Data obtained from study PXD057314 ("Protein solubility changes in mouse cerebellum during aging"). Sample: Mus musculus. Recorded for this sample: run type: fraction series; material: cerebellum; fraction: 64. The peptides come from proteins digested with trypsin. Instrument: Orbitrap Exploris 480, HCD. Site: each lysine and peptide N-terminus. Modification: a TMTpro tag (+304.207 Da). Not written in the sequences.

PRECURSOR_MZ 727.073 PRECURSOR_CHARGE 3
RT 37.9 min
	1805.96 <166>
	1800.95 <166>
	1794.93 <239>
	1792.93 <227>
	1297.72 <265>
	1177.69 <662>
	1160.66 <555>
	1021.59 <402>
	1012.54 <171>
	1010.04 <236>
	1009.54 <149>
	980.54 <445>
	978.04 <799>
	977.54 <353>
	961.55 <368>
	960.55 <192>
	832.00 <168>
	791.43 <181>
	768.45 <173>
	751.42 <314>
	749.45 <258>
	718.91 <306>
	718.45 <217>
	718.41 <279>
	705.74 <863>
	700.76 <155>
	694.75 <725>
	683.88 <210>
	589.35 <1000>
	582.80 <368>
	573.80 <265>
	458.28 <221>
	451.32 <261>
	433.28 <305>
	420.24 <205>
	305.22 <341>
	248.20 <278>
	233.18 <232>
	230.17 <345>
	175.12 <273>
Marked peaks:
mz,ion
451.32,y1
433.28,b1
683.88,b6(2+)
791.43,b8(2+)
705.74,precursor-CH4SO(3+)
305.22,whole tag
Suggested sequence: QQEEKDSQM[+15.9949]K
Posterior probability: 0.90
Intensity explained: 16%
Cleavages seen: 4 of 9
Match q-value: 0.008
Taxon: Mus musculus
Neutral mass: 2178.197 Da